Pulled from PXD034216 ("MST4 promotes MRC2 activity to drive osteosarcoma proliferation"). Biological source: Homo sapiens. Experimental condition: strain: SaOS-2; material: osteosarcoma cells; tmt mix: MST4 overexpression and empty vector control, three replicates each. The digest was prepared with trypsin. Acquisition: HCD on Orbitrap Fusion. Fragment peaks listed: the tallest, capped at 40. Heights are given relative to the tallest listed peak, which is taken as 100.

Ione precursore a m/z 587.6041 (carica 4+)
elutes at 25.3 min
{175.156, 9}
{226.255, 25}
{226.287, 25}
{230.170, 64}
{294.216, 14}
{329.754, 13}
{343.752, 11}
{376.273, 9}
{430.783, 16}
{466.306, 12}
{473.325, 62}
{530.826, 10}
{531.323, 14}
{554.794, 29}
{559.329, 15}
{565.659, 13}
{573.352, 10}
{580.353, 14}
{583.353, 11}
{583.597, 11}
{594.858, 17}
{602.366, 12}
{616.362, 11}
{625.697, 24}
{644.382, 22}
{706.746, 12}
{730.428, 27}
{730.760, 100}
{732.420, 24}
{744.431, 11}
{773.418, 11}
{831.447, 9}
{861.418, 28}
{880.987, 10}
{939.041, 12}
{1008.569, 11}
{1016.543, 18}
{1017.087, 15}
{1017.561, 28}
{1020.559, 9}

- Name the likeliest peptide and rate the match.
  * (+229.16)-K(+229.16)VSSAEGAAK(+229.16)EEPK(+229.16) (near certain, 99%)

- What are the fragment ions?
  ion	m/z
whole tag	230.170
b1^2+	294.216
b2^2+	343.752
y1	376.273
b4^2+	430.783
b5^2+	466.306
y2	473.325
b6^2+	530.826
b7^2+	559.329
y6^2+	580.353
precursor-NH3^4+	583.353
b8^2+	594.858
y3	602.366
b12^3+	625.697
y8^2+	644.382
y10^2+	744.431
y12^2+	831.447
y13^2+	880.987

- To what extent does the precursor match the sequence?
  A theoretical m/z of 587.6055 puts the error at -2.4 ppm.

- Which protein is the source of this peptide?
  Non-histone chromosomal protein HMG-14 (HMGN1, P05114), residues 5 to 18.